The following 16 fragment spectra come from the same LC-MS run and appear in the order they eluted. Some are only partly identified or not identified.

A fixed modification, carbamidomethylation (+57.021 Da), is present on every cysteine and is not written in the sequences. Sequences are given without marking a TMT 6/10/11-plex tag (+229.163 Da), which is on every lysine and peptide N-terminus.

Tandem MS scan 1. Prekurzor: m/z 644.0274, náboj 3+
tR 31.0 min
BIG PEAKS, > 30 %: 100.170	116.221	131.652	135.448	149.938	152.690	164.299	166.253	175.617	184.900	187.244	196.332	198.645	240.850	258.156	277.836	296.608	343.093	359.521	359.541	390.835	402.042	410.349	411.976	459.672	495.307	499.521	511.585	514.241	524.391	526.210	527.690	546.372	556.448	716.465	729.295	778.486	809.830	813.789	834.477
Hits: unassigned

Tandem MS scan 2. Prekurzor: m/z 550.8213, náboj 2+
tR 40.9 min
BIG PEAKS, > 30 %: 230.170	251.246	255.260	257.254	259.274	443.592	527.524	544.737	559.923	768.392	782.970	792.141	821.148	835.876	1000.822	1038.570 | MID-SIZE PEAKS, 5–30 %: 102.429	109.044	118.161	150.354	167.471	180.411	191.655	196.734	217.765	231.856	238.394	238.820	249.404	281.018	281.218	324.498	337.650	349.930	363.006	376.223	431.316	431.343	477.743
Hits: unidentified

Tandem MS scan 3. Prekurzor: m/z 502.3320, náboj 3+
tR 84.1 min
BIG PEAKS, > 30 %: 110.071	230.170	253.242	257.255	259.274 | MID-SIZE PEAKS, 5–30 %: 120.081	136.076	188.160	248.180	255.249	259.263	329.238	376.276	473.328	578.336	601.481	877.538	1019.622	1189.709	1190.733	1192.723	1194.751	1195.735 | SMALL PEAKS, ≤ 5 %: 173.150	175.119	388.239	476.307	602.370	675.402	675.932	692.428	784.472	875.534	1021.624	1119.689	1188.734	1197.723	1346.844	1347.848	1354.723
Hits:
- VFGAAKPK	0.90
Elemental formula: C63[13C]12H124N13[15N]3O15
Precursor error: -0.3 ppm
Backbone bonds with an ion: 5 of 7
Taxon: Mytilus galloprovincialis
Peak assignments: 230.170 cleaved tag | 473.328 y2 | 376.276 y1 | 329.238 b1 | 120.081 immonium F | 675.402 b5 | 476.307 b2

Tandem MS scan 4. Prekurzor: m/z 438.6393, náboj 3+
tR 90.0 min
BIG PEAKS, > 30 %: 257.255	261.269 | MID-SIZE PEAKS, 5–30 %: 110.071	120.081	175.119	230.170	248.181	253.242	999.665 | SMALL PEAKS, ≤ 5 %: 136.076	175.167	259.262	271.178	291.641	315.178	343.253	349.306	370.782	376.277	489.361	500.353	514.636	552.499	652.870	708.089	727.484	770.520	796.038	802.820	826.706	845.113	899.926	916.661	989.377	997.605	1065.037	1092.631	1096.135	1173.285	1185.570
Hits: none found

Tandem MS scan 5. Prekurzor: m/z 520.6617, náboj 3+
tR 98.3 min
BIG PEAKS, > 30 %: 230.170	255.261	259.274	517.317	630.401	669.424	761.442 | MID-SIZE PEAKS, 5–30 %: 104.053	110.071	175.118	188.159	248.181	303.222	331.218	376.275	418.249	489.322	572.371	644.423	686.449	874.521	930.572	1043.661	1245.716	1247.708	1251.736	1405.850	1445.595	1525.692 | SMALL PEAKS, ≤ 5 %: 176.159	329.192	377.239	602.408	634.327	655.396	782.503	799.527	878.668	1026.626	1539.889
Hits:
- TSVIMIPGRK	0.98
Elemental formula: C64[13C]8H128N16[15N]2O17S
Precursor error: -0.1 ppm
Backbone bonds with an ion: 7 of 9
Peak assignments: 230.170 cleaved tag | 630.401 b4 | 669.424 y4-NH3 | 517.317 b3 | 761.442 b5 | 686.449 y4 | 572.371 y3-NH3 | 1043.661 y7 | 376.275 y1 | 930.572 y6 | 874.521 b6 | 418.249 b2 | 104.053 immonium M | 489.322 a3 | 331.218 b1 | 303.222 a1 | 1026.626 y7-NH3 | 782.503 y5-NH3 | 799.527 y5 | 602.408 a4

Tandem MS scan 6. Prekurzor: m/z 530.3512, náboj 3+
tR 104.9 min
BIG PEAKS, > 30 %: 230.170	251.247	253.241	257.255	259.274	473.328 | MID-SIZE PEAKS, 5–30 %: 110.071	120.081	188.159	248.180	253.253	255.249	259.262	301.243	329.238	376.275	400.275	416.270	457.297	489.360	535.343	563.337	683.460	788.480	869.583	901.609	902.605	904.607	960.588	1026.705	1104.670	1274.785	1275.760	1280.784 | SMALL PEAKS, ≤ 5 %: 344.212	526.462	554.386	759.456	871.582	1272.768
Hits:
- VSFPVKPK	0.99
Elemental formula: C68[13C]12H132N13[15N]3O16
Precursor error: -0.2 ppm
Backbone bonds with an ion: 6 of 7
Taxon: Mytilus galloprovincialis
Peak assignments: 230.170 cleaved tag | 473.328 y2 | 563.337 b3 | 376.275 y1 | 329.238 b1 | 416.270 b2 | 1026.705 y5 | 301.243 a1 | 535.343 a3 | 120.081 immonium F | 759.456 b5

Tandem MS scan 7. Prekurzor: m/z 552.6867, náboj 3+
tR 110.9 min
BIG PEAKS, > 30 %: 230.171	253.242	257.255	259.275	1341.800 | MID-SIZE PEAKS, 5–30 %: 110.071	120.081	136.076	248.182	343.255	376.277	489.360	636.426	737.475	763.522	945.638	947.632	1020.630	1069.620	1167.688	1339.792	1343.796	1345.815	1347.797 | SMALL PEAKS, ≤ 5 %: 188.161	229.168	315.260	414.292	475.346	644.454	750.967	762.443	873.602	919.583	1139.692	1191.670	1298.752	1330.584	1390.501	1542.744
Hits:
- KGFQTFIK	0.90
Elemental formula: C71[13C]12H133N14[15N]3O17
Precursor error: +0.2 ppm
Backbone bonds with an ion: 6 of 7
Taxon: Mytilus galloprovincialis
Peak assignments: 230.171 cleaved tag | 376.277 y1 | 489.360 y2 | 737.475 y4 | 120.081 immonium F | 1069.620 y7 | 1020.630 b5 | 636.426 y3 | 1167.688 b6 | 763.522 a3 | 919.583 b4 | 644.454 b2 | 1139.692 a6

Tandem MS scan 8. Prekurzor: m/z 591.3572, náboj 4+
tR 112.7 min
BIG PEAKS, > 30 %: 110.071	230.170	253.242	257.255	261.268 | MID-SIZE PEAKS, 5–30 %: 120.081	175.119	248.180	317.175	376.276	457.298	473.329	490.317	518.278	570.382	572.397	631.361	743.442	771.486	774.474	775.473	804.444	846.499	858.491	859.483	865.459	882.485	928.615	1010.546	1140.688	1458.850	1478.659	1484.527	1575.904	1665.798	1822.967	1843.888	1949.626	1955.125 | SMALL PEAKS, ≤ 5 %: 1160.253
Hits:
- SSNISFKPDSLRVPK	0.90
Elemental formula: C98[13C]12H183N24[15N]3O29
Precursor error: +0.4 ppm
Backbone bonds with an ion: 8 of 14
Taxon: Mytilus galloprovincialis
Peak assignments: 230.170 cleaved tag | 473.329 y2 | 376.276 y1 | 1140.688 y8 | 120.081 immonium F | 518.278 b3 | 865.459 b6 | 572.397 y3 | 928.615 y6 | 631.361 b4
Likely co-fragmented peptide: GAVLFGHNPATIVSR/3 at m/z 590.01, with 175.119 y1 | 457.298 b3 | 570.382 b4 | 743.442 y7 | 774.474 b6

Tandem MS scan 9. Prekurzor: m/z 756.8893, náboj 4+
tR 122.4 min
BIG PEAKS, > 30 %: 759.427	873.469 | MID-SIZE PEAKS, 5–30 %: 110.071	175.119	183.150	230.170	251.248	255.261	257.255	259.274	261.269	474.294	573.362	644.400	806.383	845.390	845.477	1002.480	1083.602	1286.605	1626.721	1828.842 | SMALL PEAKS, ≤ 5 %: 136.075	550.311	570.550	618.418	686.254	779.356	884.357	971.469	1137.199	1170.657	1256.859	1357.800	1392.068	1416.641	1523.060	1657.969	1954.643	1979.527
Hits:
- MIVADNPIIPNNAEFHGRPMTSSGAR	0.90
Elemental formula: C127[13C]4H211N38[15N]O39S2
Precursor error: +0.3 ppm
Backbone bonds with an ion: 9 of 25
Taxon: Mytilus galloprovincialis
Peak assignments: 873.469 b6 | 759.427 b5 | 1828.842 y17 | 573.362 b3 | 230.170 cleaved tag | 474.294 b2 | 1286.605 y12-NH3 | 806.383 y8 | 1002.480 y10-NH3 | 845.477 a6 | 644.400 b4 | 175.119 y1 | 110.071 immonium H | 1083.602 b8 | 971.469 y18++

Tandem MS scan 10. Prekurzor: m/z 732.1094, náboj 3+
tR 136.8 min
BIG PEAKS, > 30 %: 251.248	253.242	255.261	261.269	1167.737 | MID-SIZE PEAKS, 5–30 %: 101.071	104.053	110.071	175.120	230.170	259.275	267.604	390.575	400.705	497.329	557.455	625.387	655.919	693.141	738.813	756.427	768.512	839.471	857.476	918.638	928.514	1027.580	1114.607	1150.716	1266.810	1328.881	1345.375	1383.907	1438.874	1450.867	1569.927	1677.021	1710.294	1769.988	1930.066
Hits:
- GPLQMTAVPTVLKPQR	0.90
Elemental formula: C93[13C]8H174N24[15N]2O25S
Precursor error: -0.4 ppm
Backbone bonds with an ion: 7 of 15
Taxon: Mytilus galloprovincialis
Peak assignments: 1167.737 y8 | 928.514 b7 | 625.387 b4 | 230.170 cleaved tag | 497.329 b3 | 857.476 b6 | 1027.580 b8 | 1150.716 y8-NH3 | 1569.927 y12 | 756.427 b5 | 104.053 immonium M | 1266.810 y9 | 839.471 b6-H2O | 175.120 y1 | 101.071 immonium Q

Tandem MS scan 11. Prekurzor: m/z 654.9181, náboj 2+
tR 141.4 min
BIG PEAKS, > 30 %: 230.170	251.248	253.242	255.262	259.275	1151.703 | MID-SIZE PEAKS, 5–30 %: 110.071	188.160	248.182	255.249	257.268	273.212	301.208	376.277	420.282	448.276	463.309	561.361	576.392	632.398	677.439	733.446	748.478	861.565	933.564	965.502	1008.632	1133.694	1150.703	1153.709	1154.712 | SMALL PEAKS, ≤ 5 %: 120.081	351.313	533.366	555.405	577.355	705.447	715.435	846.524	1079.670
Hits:
- AFIASLTK	0.25
- AFISALTK	0.15
- anything else	0.60
Peak assignments, assuming the first: 230.170 cleaved tag | 448.276 b2 | 748.478 y5 | 561.361 b3 | 632.398 b4 | 301.208 b1 | 677.439 y4 | 1008.632 y7 | 273.212 a1 | 376.277 y1 | 861.565 y6 | 933.564 b7 | 420.282 a2 | 533.366 a3 | 120.081 immonium F

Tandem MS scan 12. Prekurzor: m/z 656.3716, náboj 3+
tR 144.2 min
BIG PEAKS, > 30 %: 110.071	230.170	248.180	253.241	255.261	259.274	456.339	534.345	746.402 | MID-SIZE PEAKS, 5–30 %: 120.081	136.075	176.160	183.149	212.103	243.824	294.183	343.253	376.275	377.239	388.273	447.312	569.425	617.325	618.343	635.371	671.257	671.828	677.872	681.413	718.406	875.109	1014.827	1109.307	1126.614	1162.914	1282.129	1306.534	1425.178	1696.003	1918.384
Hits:
- FPSGQPLTQTFSAK	0.99
Elemental formula: C85[13C]8H145N19[15N]2O25
Precursor error: +0.0 ppm
Backbone bonds with an ion: 7 of 13
Taxon: Mytilus galloprovincialis
Peak assignments: 746.402 b5 | 230.170 cleaved tag | 534.345 y3 | 718.406 a5 | 681.413 y4 | 120.081 immonium F | 376.275 y1 | 618.343 b4 | 377.239 b1 | 447.312 y2

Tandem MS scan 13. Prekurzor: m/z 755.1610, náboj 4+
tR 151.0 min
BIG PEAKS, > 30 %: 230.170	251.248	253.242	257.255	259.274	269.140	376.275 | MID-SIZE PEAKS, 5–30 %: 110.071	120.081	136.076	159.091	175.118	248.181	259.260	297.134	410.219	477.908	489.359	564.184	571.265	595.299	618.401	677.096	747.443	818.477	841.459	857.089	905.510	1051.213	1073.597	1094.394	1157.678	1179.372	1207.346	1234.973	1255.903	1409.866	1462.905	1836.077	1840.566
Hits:
- FCQLQWRPRPQCLLSAEELK	0.90
Elemental formula: C129[13C]8H219N35[15N]2O35S2
Precursor error: +0.1 ppm
Backbone bonds with an ion: 6 of 19
Taxon: Mytilus galloprovincialis
Peak assignments: 376.275 y1 | 230.170 cleaved tag | 905.510 y6 | 818.477 y5 | 489.359 y2 | 618.401 y3 | 159.091 immonium W | 120.081 immonium F | 747.443 y4

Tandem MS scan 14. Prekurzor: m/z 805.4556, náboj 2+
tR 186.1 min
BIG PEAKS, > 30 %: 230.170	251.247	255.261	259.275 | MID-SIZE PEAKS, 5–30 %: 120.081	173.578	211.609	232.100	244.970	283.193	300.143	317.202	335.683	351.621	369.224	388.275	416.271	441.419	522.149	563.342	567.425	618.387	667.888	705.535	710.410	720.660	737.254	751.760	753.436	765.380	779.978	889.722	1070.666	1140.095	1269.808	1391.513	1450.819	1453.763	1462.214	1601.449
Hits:
- SVFFFYDVK	0.90
Elemental formula: C75[13C]8H118N12[15N]2O18
Precursor error: +0.5 ppm
Backbone bonds with an ion: 5 of 8
Taxon: Mytilus galloprovincialis
Peak assignments: 230.170 cleaved tag | 317.202 b1 | 710.410 b4 | 120.081 immonium F | 753.436 y4 | 563.342 b3 | 416.271 b2 | 388.275 a2

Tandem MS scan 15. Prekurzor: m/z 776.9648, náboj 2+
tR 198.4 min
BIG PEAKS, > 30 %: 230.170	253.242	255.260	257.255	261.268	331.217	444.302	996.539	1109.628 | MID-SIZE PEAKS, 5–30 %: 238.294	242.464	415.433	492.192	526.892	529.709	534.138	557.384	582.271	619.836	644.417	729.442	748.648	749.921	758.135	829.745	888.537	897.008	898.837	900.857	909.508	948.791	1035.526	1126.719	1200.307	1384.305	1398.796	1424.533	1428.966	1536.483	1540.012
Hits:
- TILSMLMTGK	0.99
Elemental formula: C63[13C]8H127N13[15N]2O18S2
Precursor error: +1.1 ppm
Backbone bonds with an ion: 5 of 9
Taxon: Mytilus galloprovincialis
Peak assignments: 230.170 cleaved tag | 996.539 y7 | 331.217 b1 | 1109.628 y8 | 444.302 b2 | 557.384 b3 | 888.537 b6 | 644.417 b4 | 909.508 y6

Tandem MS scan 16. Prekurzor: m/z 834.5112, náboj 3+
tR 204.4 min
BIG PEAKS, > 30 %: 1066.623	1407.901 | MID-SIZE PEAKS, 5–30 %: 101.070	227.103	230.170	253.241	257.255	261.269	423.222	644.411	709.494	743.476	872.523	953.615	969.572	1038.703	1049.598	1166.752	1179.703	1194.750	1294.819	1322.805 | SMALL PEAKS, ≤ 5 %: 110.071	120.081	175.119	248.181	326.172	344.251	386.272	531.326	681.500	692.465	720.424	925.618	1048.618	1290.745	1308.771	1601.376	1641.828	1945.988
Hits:
- RPIIPFLQQIPPEVLLATAR	0.99
Elemental formula: C115[13C]4H198N29[15N]O28
Precursor error: +0.9 ppm
Backbone bonds with an ion: 12 of 19
Taxon: Mytilus galloprovincialis
Peak assignments: 1066.623 y10 | 969.572 y9 | 1194.750 b8 | 1294.819 a9 | 953.615 b6 | 743.476 y7 | 230.170 cleaved tag | 1322.805 b9 | 1179.703 y11 | 709.494 b4 | 101.070 immonium Q | 644.411 y6 | 423.222 int PPEV | 872.523 y8 | 227.103 int PE | 1049.598 y10-NH3 | 175.119 y1 | 925.618 a6 | 681.500 a4 | 326.172 int PEV | 692.465 b4-NH3 | 386.272 b1 | 120.081 immonium F | 531.326 y5 | 1290.745 y12-NH3 | 1048.618 y10-H2O

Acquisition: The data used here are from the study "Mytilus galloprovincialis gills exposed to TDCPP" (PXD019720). This one is from Mytilus galloprovincialis. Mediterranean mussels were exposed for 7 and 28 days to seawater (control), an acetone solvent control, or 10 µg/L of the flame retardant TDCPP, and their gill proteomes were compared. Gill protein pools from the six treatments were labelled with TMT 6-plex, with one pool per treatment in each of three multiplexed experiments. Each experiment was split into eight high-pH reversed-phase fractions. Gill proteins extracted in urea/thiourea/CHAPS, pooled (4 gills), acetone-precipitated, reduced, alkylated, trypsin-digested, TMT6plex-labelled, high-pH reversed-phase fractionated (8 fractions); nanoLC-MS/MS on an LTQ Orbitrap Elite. Recorded for this sample: run type: fraction series; material: gills; mixed conditions: control, solvent control (acetone) and TDCPP 10 µg/L at 7 and 28 days; extract: high pH reversed-phase peptide fraction; fraction: fraction 8. Proteolytic enzyme: trypsin. Analysis was carried out on LTQ Orbitrap Elite.